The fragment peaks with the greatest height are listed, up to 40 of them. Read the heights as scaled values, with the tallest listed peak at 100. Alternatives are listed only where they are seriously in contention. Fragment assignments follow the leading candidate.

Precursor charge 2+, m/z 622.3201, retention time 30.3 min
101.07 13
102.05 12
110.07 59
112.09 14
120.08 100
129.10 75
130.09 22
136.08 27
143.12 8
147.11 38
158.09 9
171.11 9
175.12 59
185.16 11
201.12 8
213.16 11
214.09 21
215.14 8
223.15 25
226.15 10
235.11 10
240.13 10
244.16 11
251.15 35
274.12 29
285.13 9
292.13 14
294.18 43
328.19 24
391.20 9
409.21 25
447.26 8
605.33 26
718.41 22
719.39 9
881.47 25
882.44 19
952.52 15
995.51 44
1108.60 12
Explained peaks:
  147.11 y1
  605.33 y5
  718.41 y6
  881.47 y7
  952.52 y8
  292.13 b3
  129.10 y1-H2O
  130.09 y1-NH3
  274.12 b3-H2O
  101.07 Q immonium
  120.08 F immonium
  136.08 Y immonium
Top candidate: GSFAYLSDQKK
Conf.: 0.99
Alternatives: none
Modified residues: none
Chemical formula: C56H86N14O18
Monoisotopic mass: 1242.6245 Da
Matched intensity: 43%
Backbone bonds with an ion: 5 of 10
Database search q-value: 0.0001
Precursor neutral mass: 1242.626 Da
Order not shown by the fragments: G1-F3, S7-K10

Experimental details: Proteolysis: trypsin. Instrument = Q Exactive HF.